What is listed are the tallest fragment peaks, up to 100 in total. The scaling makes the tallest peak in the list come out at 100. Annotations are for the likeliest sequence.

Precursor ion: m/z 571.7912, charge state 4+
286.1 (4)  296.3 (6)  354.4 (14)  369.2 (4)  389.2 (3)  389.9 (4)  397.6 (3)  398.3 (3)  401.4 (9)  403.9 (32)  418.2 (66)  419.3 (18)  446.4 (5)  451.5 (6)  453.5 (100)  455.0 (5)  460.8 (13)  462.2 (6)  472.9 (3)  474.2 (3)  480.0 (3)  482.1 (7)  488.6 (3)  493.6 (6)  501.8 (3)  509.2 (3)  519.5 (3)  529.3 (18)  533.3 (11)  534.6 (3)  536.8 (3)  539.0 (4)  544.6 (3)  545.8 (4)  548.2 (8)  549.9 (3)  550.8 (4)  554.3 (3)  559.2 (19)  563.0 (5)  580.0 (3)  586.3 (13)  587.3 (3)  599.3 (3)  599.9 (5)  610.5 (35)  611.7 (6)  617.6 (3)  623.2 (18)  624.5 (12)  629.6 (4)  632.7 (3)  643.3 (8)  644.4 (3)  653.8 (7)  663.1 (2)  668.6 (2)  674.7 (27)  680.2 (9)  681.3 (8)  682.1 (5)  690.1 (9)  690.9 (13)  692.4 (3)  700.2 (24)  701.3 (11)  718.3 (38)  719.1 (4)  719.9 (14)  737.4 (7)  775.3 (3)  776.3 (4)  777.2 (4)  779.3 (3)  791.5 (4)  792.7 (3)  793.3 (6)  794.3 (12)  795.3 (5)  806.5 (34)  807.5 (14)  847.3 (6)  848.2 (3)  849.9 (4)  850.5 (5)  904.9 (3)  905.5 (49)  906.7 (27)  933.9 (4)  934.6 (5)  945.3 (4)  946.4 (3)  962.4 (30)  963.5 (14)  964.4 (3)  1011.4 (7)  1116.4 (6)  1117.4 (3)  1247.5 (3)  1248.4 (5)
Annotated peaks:
418.2	y(4)+
586.3	y(6)+ +PA
643.3	y(7)+ +G
700.2	y(8)+ +G
847.3	y(9)+ +F
610.5	b(3)+ +(+304.21)-FSA
354.4	b(4)++ +P
806.5	b(5)+ +V
403.9	b(5)++
905.5	b(6)+ +V
453.5	b(6)++
719.9	b(11)++
419.3	y(4)+ isotope
587.3	y(6)+ isotope
611.7	b(3)+ isotope
644.4	y(7)+ isotope
701.3	y(8)+ isotope
807.5	b(5)+ isotope
848.2	y(9)+ isotope
906.7	b(6)+ isotope
Call: (+304.21)-FSAPVVPSSFNFGGPAPGMN - 0.90
PTMs: a TMTpro tag on the N-terminus | Formula: C99[13C]7H155N23[15N]2O29S | Calculated mass: 2283.1319 Da | Error: +1.7 ppm | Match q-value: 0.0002 | Protein: Importin-7 (Ipo7, Q9EPL8) | Protein's organism: Mus musculus | Order taken from the database: F1-A3, P7-N11, P15-A16, P17-N20

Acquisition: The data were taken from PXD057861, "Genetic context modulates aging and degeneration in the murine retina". Species sampled: Mus musculus. The sample: material: retina; mixed conditions: nine mouse strains at 4, 12 and 18 months, both sexes, plus pooled carrier channel. Proteolytic enzyme: trypsin. For these measurements the instrument was Orbitrap Eclipse and fragmentation was done by CID. The fragment scans are low resolution (about ±0.5 m/z).